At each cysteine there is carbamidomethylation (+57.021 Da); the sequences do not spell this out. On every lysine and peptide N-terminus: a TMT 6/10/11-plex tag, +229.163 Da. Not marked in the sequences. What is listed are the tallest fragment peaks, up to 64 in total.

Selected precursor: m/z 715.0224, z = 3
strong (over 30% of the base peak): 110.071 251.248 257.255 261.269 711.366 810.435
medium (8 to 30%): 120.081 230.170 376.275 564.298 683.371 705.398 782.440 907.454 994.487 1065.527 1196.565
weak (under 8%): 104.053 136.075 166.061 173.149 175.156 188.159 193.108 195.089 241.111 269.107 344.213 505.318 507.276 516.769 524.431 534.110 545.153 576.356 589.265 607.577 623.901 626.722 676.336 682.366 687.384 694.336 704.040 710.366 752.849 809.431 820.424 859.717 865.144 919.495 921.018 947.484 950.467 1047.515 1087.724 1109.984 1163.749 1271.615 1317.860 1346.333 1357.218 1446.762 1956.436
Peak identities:
y1 +K 376.275
y2 +E 505.318
y3 +A 576.356
y4 +E 705.398
y5 +D 820.424
y6 +S 907.454
y7 +S 994.487
y8 +A 1065.527
y9 +M 1196.565
b1 +N 344.213
b2 +Y 507.276
b3 +G 564.298
b4 +F 711.366
b5 +V 810.435
b6 +H 947.484
y4-H2O 687.384
y8-H2O 1047.515
b4-NH3 694.336
a4 683.371
a5 782.440
a6 919.495
int. HM-CO 241.111
int. HM 269.107
imm(M) 104.053
imm(H) 110.071
imm(F) 120.081
imm(Y) 136.075
cleaved tag 230.170
Peptide matches:
1. NYGFVHMASSDEAEK (prob. 0.99)
Chemical formula: C88[13C]8H145N21[15N]2O30S | Precursor error: -0.2 ppm | Cleavages seen: 14 of 14 | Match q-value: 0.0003 | Protein's organism: Mytilus galloprovincialis | Precursor neutral mass: 2142.045 Da

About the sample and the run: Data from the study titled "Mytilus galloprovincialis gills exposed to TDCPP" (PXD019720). Taxon: Mytilus galloprovincialis. The sample: run type: fraction series; material: gills; mixed conditions: control, solvent control (acetone) and TDCPP 10 µg/L at 7 and 28 days; extract: high pH reversed-phase peptide fraction; fraction: fraction 5. Peptides were generated by digestion with trypsin. Spectra from LTQ Orbitrap Elite.